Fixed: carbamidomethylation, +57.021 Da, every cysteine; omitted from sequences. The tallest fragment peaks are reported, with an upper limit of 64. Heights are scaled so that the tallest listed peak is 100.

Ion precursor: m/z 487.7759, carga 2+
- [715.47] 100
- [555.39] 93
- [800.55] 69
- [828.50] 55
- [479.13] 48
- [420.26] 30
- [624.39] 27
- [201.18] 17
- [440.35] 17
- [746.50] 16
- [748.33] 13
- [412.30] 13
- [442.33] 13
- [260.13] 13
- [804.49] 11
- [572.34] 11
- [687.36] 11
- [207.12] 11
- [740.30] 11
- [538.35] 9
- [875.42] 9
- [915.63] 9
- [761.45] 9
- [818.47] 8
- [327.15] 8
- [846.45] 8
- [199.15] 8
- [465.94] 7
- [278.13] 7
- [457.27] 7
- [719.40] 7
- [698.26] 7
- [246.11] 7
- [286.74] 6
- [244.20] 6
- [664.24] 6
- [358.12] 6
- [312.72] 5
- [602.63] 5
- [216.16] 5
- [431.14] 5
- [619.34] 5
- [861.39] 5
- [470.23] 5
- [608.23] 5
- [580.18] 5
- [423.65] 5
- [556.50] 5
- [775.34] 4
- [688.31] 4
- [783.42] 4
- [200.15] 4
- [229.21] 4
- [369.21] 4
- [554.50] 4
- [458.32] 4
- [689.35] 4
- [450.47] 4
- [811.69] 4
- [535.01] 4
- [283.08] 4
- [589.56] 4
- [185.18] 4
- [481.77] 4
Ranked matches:
  RVALDCIK (99%)
Monoisotopic mass: 973.5379 Da
Backbone bonds with an ion: 7 of 7
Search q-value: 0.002
Protein's organism: Mus musculus
Residues the ladder does not order: none
Matched peaks: y2 = 260.13, y3 = 420.26, y6 = 719.40, y7 = 818.47, b3 = 327.15, b4 = 440.35, b5 = 555.39, b6 = 715.47, b7 = 828.50, b5-NH3 = 538.35, a4 = 412.30, a6 = 687.36, prec-H2O(2+) = 479.13, b5 M+1 = 556.50

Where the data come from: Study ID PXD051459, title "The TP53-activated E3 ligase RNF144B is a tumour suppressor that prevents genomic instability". Species sampled: Mus musculus. Experimental condition: material: oncogene-expressing (E1A, HRas G12V) mouse embryonic fibroblasts; genotype: control shRNA (Renilla); medium: DMEM with 10% FBS. Cleavage enzyme: trypsin. Precursors were fragmented using HCD; instrument: Orbitrap Eclipse. The fragment scans are low resolution (about ±0.5 m/z).